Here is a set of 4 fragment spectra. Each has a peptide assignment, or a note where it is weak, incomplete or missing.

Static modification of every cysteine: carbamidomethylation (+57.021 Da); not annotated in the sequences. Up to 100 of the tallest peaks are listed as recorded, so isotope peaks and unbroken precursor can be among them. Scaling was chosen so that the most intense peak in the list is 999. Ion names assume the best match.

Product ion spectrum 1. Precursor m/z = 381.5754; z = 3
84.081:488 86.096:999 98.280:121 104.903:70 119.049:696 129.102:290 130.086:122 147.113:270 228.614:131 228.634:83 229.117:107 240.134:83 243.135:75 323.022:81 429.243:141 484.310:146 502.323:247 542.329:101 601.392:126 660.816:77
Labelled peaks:
- 86.096: immonium L/I
- 84.081: immonium K-NH3
- 129.102: b2 2+
- 147.113: y1
- 130.086: y1-NH3
Possible sequences: {"KKAPMLGVLGK via the M+1 peak": "45%"}

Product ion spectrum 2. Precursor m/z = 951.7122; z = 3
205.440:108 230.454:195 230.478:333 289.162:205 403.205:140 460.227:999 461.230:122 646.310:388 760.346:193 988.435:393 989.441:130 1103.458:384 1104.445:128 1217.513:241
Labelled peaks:
- 460.227: y4
- 988.435: y9
- 646.310: y5
- 1103.458: y10
- 1217.513: y11
- 289.162: y2
- 760.346: y6
- 403.205: y3
- 989.441: y9 isotope
- 461.230: y4 isotope
Possible sequences: {"GNMGGGNYGNQNGGGNWNN[Deamidated]GGNNWGNNR via the M+1 peak": "90%"}

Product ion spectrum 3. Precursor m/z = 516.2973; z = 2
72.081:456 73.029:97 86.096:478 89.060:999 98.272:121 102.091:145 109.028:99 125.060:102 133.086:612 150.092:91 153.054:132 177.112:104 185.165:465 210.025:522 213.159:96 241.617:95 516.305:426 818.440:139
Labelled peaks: none made
Possible sequences: not identified

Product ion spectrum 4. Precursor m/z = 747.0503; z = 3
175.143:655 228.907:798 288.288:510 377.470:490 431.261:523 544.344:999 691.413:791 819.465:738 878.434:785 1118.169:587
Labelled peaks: none made
Possible sequences: no peptide assigned

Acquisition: Organism of origin: Drosophila melanogaster. The study asks how L(3)mbt represses germline genes in cultured Drosophila ovarian somatic cells. L(3)mbt was immunoprecipitated from nuclear extracts of control and L(3)mbt-knockdown cells, in two replicate experiments, to identify interacting proteins, which led to the co-repressor Lint-O (CG2662). Digestion was done with trypsin. The instrument in this experiment was Q Exactive Plus; ions were fragmented by HCD.